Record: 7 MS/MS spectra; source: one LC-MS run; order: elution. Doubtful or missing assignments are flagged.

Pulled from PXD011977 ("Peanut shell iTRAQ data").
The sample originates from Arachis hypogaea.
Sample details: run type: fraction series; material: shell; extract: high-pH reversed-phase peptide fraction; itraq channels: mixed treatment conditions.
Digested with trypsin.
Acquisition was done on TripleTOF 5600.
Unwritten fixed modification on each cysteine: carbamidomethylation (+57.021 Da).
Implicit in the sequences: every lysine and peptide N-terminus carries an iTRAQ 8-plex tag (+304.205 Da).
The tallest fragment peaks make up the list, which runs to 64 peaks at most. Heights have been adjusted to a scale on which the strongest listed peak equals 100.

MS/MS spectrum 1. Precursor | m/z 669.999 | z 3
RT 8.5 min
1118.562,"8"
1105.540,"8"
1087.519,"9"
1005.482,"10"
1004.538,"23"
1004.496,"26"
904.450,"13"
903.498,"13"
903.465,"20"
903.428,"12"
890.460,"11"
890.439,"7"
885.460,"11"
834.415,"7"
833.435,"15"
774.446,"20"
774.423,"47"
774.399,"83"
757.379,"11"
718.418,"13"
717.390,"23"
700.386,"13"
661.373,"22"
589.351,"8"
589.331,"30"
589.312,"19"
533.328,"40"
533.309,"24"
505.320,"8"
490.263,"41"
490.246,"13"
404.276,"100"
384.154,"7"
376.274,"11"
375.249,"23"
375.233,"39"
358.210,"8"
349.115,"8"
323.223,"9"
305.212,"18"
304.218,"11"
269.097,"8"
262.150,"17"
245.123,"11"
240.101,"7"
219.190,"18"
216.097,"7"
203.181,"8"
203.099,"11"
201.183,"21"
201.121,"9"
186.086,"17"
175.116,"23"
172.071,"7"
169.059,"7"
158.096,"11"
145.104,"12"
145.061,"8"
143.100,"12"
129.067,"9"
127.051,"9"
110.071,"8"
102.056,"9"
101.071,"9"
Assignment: VEQGN(deam)GNTEGQVDISR
Chance of being right: 0.95
Competing matches: n/a
Peak identities:
immonium Q: 101.071
immonium E: 102.056
y(1)-NH3: 158.096
internal-GN: 172.071
y(1): 175.116
internal-QG: 186.086
internal-NT: 216.097
y(2)-NH3: 245.123
y(2): 262.150
whole tag: 305.212
y(3)-NH3: 358.210
y(3): 375.233
b(1): 404.276
y(4): 490.263
a(2): 505.320
b(2): 533.328
y(5): 589.331
b(3): 661.373
b(4)-H2O: 700.386
y(6): 717.390
y(7)-NH3: 757.379
y(7): 774.399
b(5): 833.435
y(8)-H2O: 885.460
b(6): 890.460
y(8): 903.465
b(7): 1004.496
b(8)-H2O: 1087.519
b(8): 1105.540
y(10): 1118.562

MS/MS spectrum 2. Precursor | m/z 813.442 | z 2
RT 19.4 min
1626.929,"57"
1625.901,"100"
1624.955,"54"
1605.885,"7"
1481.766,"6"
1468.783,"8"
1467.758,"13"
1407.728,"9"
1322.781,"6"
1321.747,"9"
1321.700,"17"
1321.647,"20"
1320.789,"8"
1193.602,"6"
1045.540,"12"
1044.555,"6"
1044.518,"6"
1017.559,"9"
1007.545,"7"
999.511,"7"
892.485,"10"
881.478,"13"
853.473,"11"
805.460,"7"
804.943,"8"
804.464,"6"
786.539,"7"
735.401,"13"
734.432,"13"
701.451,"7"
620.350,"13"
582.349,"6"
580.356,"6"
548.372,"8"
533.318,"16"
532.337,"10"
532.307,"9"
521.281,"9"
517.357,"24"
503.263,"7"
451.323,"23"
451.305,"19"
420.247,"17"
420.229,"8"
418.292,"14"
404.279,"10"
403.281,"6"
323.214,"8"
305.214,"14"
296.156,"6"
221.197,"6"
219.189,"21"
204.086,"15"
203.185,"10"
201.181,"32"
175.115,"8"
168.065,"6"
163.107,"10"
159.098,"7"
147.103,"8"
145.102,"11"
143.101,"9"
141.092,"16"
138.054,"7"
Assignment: DTVNFYMK
Chance of being right: 0.80
Competing matches: anything else [0.20]
Peak identities:
b(1): 420.247
y(1): 451.323
b(2)-H2O: 503.263
b(2): 521.281
y(2): 582.349
b(3): 620.350
parent-NH3++: 804.943
b(5): 881.478
y(4): 892.485
b(6): 1044.518

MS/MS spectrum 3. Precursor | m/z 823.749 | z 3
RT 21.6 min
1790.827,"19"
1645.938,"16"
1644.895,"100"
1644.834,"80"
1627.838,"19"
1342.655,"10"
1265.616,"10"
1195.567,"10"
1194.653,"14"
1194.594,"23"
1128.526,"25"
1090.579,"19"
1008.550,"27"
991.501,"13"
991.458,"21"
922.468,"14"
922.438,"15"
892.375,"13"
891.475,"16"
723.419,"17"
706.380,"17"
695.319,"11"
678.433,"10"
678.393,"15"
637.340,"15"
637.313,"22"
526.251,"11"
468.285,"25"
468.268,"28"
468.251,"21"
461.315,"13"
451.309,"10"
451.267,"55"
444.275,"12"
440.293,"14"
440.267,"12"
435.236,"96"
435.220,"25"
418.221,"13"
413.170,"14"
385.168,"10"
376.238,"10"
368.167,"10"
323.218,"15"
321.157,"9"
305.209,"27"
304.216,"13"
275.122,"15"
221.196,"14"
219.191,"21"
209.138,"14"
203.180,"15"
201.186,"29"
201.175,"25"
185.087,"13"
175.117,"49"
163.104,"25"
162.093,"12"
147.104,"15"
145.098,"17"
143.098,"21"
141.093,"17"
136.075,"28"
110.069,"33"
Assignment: YPIPEGEIHHVMNPDPYR selected as M+1
Chance of being right: 0.75
Competing matches: anything else [0.25]
Peak identities:
immonium H: 110.069
immonium Y: 136.075
y(1): 175.117
y(2)-NH3: 321.157
internal-PEGE: 413.170
y(3): 435.236
b(1): 468.268
internal-PEGEI: 526.251
y(8): 991.458
b(7): 1090.579
y(9): 1128.526
y(15): 1790.827

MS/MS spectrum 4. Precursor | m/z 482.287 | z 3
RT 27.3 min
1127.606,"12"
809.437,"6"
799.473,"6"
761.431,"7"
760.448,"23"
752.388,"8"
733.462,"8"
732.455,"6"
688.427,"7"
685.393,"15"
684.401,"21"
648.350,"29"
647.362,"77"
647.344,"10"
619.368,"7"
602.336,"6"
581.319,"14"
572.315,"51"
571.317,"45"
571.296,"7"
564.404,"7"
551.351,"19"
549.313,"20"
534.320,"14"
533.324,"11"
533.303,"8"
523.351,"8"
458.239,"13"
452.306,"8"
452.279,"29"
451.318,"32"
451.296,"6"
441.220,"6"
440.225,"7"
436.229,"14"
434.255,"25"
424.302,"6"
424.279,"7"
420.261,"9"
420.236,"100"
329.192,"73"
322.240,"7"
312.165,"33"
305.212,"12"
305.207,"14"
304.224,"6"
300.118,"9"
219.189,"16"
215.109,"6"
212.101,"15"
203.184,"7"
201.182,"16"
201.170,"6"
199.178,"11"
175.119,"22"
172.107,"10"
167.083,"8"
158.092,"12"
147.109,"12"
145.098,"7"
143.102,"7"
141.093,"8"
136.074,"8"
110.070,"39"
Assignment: DLNLIIEPGR selected as M+1
Chance of being right: 0.99
Competing matches: n/a
Peak identities:
y(1)-NH3: 158.092
y(1): 175.119
whole tag: 305.212
y(3)-NH3: 312.165
y(3): 329.192
b(1): 420.236
y(4)-H2O: 440.225
y(4): 458.239
b(2): 533.324
y(5): 571.317
a(3): 619.368
b(3): 647.362
y(6): 684.401
a(4): 732.455
a(4) iso1: 733.462
b(4): 760.448

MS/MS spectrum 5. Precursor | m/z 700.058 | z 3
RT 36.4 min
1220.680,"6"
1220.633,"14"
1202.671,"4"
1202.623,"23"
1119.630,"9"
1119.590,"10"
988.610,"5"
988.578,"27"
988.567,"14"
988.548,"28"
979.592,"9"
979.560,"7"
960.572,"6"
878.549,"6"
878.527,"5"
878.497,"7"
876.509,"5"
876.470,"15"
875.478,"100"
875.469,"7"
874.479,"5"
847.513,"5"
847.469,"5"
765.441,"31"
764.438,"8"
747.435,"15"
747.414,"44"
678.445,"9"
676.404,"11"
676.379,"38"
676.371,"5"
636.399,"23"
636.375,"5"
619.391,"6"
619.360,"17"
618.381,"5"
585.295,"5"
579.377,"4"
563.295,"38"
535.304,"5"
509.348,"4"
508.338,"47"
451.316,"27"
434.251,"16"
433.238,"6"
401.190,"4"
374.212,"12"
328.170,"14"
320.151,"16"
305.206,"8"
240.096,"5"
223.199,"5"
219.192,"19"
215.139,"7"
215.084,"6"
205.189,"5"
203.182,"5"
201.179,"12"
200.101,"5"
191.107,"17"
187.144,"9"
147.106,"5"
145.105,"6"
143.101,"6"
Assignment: EELAQLMTLEQGK
Chance of being right: 0.99
Competing matches: n/a
Peak identities:
internal-TL-CO: 187.144
internal-AQ: 200.101
internal-TL: 215.139
y(4)-H2O++: 374.212
b(1): 434.251
y(1): 451.316
y(2): 508.338
a(2): 535.304
b(2): 563.295
y(3)-H2O: 618.381
y(3)-NH3: 619.360
y(3): 636.399
b(3): 676.379
b(4): 747.414
y(4)-H2O: 747.435
y(4): 765.441
b(5): 875.478
y(5): 878.527
y(6): 979.560
b(6): 988.567
b(7): 1119.590
b(8)-H2O: 1202.623
b(8): 1220.633

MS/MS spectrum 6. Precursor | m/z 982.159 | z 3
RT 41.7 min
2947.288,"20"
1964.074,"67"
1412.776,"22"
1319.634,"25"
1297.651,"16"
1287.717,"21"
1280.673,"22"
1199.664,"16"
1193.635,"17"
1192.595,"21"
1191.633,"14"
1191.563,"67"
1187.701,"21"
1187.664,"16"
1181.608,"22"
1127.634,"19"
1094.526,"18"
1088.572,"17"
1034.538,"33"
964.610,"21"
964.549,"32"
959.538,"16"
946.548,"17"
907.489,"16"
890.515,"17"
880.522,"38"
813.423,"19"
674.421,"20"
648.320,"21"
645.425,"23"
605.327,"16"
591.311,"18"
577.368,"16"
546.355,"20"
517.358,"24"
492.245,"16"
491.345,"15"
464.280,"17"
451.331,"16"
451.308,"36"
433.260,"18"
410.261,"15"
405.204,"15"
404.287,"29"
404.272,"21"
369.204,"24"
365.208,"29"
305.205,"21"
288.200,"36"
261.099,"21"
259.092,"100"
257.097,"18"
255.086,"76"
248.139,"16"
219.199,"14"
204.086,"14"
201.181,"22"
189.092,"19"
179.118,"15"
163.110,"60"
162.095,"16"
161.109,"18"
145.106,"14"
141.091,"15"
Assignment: AGLQSESGFVMNVQPSEAEAGFDLR selected as M+1
Chance of being right: 0.85
Competing matches: anything else [0.15]
Peak identities:
y(2): 288.200
b(3): 546.355
b(4): 674.421
b(8): 1034.538
y(10): 1094.526
b(9): 1181.608
y(11): 1191.563
b(10): 1280.673
y(12): 1319.634

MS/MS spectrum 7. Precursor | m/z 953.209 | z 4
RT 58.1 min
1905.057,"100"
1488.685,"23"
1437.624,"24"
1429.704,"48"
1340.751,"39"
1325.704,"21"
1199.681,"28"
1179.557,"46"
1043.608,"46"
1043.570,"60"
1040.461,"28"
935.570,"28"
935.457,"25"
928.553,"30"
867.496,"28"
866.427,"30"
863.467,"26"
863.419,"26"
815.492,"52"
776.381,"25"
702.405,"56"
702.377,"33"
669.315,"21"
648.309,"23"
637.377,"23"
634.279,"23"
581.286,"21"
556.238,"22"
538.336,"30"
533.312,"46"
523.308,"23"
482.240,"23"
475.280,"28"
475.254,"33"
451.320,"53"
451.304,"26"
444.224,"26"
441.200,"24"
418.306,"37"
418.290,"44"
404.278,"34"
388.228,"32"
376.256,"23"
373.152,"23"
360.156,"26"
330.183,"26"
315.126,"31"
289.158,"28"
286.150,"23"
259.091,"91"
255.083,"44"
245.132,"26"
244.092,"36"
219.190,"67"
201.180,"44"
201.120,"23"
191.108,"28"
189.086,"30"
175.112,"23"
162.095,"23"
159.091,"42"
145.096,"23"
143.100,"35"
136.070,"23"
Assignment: IDENSCNEGDIMSAIDQAIN(deam)DGVDIINLSVGGR
Chance of being right: 0.65
Competing matches: IDENSCNEGDIMSAIDQAINDGVDIINLSVGGR selected as M+1 [0.15]; anything else [0.20]
Either deamidation, or the instrument picked a heavier isotope.
Peak identities, assuming the first:
y(3): 289.158
y(4): 388.228
b(1): 418.290
y(5): 475.254
b(2): 533.312
y(7): 702.377
b(5): 863.419
y(9): 928.553
y(10): 1043.570
y(12): 1199.681
y(14): 1429.704